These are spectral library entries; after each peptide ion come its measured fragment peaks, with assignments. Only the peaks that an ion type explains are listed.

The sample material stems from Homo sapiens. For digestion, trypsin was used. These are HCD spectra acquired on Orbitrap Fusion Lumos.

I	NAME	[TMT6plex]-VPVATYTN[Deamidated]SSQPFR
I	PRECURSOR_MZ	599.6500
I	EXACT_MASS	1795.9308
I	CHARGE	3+
ProductMz   norm. int.  Annotation
120.081     109         imm F
136.076     999         imm Y
158.092     75          y1-NH3
175.119     221         y1
230.170     380         whole tag
237.123     157         int(TY-CO)
265.119     77          int(TY)
301.244     188         a1
329.239     844         b1
402.214     171         y3-NH3
419.241     334         y3
426.291     64          b2
497.366     91          a3
525.360     520         b3
547.299     65          y4
568.404     62          a4
596.397     605         b4
634.331     206         y5
679.434     425         b5-H2O
697.445     536         b5
721.363     522         y6
819.371     86          y7-NH3
836.391     562         y7
860.507     80          b6
919.427     63          y8-H2O
937.437     451         y8
1100.498    73          y9
1101.500    77          y9 13C
Estimated probability: 99%

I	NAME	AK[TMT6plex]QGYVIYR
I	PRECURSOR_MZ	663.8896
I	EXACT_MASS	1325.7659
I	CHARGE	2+
ProductMz   norm. int.  Annotation
136.075     306         imm Y
158.092     121         y1-NH3
175.118     888         y1
230.170     550         whole tag
321.155     506         y2-NH3
338.180     132         y2
389.227     184         b5^2
429.303     355         b2
434.242     131         y3-NH3
438.760     130         b6^2
550.337     85          y4
557.360     122         b3
614.382     254         b4
628.370     155         y8^2
654.883     77          precursor-H2O^2
655.380     192         precursor-NH3^2
749.454     324         a5
770.416     260         y6
777.445     713         b5
848.517     241         a6
876.514     999         b6
898.481     342         y7
989.598     652         b7
Estimated probability: 99%

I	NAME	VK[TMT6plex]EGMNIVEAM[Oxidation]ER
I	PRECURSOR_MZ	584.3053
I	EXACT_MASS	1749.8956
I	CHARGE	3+
ProductMz   norm. int.  Annotation
175.119     169         y1
230.170     323         whole tag
246.091     76          int(MN)
304.162     57          y2
444.745     91          b6^2
457.334     284         b2
458.237     274         y4-CH4SO
487.306     98          int(K[TMT6plex]E)
501.286     58          b7^2
522.235     236         y4
544.330     165         int(K[TMT6plex]EG)
586.377     167         b3
587.279     597         y5-CH4SO
643.398     338         b4
651.277     532         y5
675.373     105         int(K[TMT6plex]EGM)
686.347     999         y6-CH4SO
746.444     144         a5
750.345     673         y6
774.438     218         b5
799.430     242         y7-CH4SO
863.428     116         y7
871.456     100         b6-NH3
888.481     420         b6
913.473     291         y8-CH4SO
977.472     99          y8
Estimated probability: 99%